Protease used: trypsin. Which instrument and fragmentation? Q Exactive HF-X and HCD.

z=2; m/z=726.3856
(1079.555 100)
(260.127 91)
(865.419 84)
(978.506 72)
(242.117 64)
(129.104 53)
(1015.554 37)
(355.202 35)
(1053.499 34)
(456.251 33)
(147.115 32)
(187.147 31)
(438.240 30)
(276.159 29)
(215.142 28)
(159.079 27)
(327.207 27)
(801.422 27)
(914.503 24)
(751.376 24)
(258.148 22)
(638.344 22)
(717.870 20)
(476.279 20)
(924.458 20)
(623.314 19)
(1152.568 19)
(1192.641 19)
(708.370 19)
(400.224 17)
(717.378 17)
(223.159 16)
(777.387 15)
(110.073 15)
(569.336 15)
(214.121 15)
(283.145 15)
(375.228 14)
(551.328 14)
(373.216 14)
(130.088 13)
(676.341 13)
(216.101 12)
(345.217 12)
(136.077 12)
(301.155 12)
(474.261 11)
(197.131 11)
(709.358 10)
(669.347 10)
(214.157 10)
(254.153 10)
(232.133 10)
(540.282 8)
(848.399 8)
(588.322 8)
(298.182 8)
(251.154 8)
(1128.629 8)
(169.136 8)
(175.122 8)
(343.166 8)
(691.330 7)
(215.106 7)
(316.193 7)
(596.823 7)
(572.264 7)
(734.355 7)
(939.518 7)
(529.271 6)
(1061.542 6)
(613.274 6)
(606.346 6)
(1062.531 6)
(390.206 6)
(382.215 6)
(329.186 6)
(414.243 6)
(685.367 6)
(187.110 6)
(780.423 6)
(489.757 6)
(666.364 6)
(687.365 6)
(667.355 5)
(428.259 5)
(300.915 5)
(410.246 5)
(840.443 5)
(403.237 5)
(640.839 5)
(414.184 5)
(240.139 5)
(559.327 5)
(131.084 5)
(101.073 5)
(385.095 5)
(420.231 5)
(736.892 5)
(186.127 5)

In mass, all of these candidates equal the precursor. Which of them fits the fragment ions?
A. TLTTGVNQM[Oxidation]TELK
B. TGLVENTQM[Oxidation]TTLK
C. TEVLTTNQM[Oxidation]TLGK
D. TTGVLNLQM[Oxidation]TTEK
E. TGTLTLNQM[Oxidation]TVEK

Candidate E. Ion types: b and y; matched: 7 for A, 2 for B, 1 for C, 5 for D and 16 for E.

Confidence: 99%
Peak identities: Q immonium 101.073; y1-H2O 129.104; y1-NH3 130.088; a2 131.084; y1 147.115; b2 159.079; int TL-CO 187.147; int TL-H2O 197.131; int TL 215.142; a3 232.133; b3-H2O 242.117; y2-H2O 258.148; b3 260.127; y2 276.159; int TLT-H2O 298.182; int TLT 316.193; int TLN 329.186; a4 345.217; b4-H2O 355.202; b4 373.216; y3 375.228; b5-H2O 456.251; b5 474.261; y4 476.279; y8^2 489.757; y9^2 540.282; b6-H2O 569.336; y10^2 596.823; y5 623.314; y11-H2O^2 638.344; precursor-H2O^2 717.378; precursor-NH3^2 717.870; y6-NH3 734.355; y6 751.376; y7-CH4SO 801.422; y7-NH3 848.399; y7 865.419; y8-CH4SO 914.503; y8 978.506; y9-CH4SO 1015.554; y9-H2O 1061.542; y9-NH3 1062.531; y9 1079.555; y10 1192.641
Likely also present: DGKVEFTTGDVER, charge 2, m/z 726.86; its peaks: y1 175.122; b3 301.155; b4 400.224; y3 403.237; b5 529.271; b6 676.341; b7 777.387; y8 924.458; y9 1053.499; y10 1152.568